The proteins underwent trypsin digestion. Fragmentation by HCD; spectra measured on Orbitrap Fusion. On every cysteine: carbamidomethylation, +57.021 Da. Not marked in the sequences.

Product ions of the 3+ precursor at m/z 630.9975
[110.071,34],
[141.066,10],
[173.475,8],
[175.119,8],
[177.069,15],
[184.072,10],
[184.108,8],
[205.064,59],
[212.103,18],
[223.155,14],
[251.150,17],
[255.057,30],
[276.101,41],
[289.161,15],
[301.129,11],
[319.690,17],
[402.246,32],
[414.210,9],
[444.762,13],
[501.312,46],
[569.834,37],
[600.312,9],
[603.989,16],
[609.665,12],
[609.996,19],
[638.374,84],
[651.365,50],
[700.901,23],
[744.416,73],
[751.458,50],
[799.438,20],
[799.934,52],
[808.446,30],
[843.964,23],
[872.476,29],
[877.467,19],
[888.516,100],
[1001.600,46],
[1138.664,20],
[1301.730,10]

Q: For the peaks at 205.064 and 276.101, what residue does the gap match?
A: The spacing comes out at 71.037. That corresponds to alanine (A), residue mass 71.037.

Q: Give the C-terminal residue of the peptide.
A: R = arginine.

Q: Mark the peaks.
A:
110.071,imm. H
141.066,b2-CH4SO
175.119,y1
177.069,a2
205.064,b2
212.103,b3-CH4SO
223.155,internal HL-CO
251.150,internal HL
276.101,b3
289.161,y3
301.129,internal YH
319.690,y6²⁺
402.246,y4
444.762,y8²⁺
501.312,y5
569.834,y10²⁺
609.665,precursor-CH4SO³⁺
609.996,precursor-CH4SO³⁺ 13C
638.374,y6
651.365,y11²⁺
700.901,y12²⁺
744.416,y13²⁺
751.458,y7
799.438,y14-H2O²⁺
799.934,y14-NH3²⁺
808.446,y14²⁺
843.964,y15²⁺
872.476,y16²⁺
888.516,y8
1001.600,y9
1138.664,y10
1301.730,y11

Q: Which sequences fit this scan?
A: M[Oxidation]GAQSVYHLHIHVLGGR
Match confidence: very high, 99%

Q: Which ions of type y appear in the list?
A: y1, y3, y4, y5, y6, y7, y8, y9, y10, y11, y12, y13, y14, y15 and y16.

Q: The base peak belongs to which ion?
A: The ion observed at m/z 888.516 is y8. It represents the last 8 residues (HIHVLGGR), charge 1+.

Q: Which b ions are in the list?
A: b2 and b3.